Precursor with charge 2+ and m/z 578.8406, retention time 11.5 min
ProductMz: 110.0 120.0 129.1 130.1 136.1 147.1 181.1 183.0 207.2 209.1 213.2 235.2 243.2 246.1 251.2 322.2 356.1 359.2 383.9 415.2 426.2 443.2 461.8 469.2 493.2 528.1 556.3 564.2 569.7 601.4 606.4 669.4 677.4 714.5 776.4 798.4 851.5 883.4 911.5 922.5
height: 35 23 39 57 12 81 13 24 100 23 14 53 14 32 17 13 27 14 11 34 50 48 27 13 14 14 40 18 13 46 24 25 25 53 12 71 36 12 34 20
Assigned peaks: 110.0 is immonium H, 120.0 is immonium F, 129.1 is y1-H2O, 130.1 is y1-NH3, 147.1 is y1, 207.2 is a2, 235.2 is b2, 246.1 is y2, 359.2 is y3, 415.2 is a4, 426.2 is y7^2, 443.2 is b4, 461.8 is y8^2, 556.3 is b5, 569.7 is parent-H2O^2, 601.4 is y5, 669.4 is b6, 714.5 is y6, 798.4 is b7, 851.5 is y7, 911.5 is b8, 922.5 is y8
Peptide call: SFAHILELVK
Conf.: very high
Other contenders: none
Modified residues: none | Formula: C55H89N13O14 | Error: +1.3 ppm | Matched intensity: 76% | Observed mass: 1155.667 Da

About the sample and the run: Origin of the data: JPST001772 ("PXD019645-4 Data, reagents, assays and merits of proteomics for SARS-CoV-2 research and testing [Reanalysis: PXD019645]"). The protein sample was treated with trypsin for digestion. Spectra from Orbitrap Fusion Lumos. MS2 resolution: low (0.5 m/z tolerance).